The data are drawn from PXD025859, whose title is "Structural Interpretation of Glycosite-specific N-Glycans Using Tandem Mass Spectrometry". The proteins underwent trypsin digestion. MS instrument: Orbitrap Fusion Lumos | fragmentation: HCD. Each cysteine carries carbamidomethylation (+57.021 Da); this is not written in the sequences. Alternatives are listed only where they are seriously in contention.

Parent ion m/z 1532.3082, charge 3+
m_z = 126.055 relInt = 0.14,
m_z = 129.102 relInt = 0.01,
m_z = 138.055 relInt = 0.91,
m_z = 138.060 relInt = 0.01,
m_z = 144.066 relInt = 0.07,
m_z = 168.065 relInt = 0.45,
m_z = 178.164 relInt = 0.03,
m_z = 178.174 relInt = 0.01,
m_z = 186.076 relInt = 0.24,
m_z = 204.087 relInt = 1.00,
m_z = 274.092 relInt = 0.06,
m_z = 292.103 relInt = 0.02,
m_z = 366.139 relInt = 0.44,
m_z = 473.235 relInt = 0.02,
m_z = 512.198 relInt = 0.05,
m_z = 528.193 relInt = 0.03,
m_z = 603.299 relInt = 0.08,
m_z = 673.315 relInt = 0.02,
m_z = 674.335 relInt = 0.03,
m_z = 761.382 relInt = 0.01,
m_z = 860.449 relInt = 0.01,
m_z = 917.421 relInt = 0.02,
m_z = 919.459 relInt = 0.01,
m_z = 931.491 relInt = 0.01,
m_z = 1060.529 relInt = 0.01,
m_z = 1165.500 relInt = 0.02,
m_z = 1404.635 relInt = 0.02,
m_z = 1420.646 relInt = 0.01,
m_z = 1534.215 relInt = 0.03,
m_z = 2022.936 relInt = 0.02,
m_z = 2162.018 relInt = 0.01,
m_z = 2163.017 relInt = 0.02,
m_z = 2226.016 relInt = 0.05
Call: AVISMLNETM[Oxidation]NEAPEETK, glycosylated (about 2571 Da of glycan, composition uncertain), taking the precursor as the M+1 isotope peak (confidence 0.90)
Explained peaks: y(1)-H2O (129.102), ox HexNAc fragment (138.055), ox HexNAc fragment (144.066), ox HexNAc-2H2O (168.065), ox HexNAc-H2O (186.076), ox HexNAc (204.087), ox NeuAc-H2O (274.092), ox NeuAc (292.103), ox HexHexNAc (366.139), ox HexHexNAcFuc (512.198), ox Hex2HexNAc (528.193), y(5) (603.299), y(6) (674.335), y(8) (917.421), y(10) (1165.500), b(13) (1420.646), Y0 (2022.936), Y1 (2226.016)